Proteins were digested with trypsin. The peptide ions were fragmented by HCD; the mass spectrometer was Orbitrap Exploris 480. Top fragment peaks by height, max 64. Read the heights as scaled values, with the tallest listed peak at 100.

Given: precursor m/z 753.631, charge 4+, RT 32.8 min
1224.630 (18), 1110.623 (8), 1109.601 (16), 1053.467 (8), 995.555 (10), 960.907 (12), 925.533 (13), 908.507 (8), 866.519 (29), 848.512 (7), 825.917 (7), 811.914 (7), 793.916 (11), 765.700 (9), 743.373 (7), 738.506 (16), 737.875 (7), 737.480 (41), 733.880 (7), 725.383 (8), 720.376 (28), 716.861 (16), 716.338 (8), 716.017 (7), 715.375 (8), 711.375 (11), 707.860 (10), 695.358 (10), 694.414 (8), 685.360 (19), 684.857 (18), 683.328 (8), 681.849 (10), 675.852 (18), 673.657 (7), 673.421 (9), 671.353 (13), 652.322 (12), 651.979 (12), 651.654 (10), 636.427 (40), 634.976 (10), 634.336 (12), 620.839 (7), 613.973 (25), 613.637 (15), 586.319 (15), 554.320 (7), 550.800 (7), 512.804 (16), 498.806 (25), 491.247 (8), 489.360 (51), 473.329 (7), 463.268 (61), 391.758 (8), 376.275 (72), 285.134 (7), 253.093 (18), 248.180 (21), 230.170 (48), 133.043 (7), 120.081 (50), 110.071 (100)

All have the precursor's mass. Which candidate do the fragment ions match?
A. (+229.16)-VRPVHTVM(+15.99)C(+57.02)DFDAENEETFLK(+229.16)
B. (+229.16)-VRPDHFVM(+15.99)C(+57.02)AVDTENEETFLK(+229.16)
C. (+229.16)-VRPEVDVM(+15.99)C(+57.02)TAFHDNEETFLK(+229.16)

The peptide is (+229.16)-VRPEVDVM(+15.99)C(+57.02)TAFHDNEETFLK(+229.16) (C).

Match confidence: 0.99
Ions assigned: Imm-H = 110.071; Imm-F = 120.081; Imm-C(cam) = 133.043; whole tag = 230.170; int. HD = 253.093; int. FH = 285.134; y1 = 376.275; b6 2+ = 463.268; y2 = 489.360; int. ETFL = 491.247; b7 2+ = 512.804; b8 2+ = 586.319; b14 3+ = 634.976; y3 = 636.427; b4-NH3 = 694.414; b10-H2O 2+ = 707.860; b10 2+ = 716.861; y4 = 737.480; b11-H2O 2+ = 743.373; b12 2+ = 825.917; y5-H2O = 848.512; y5 = 866.519; b6-NH3 = 908.507; b6 = 925.533; y6 = 995.555; y7 = 1109.601; y8 = 1224.630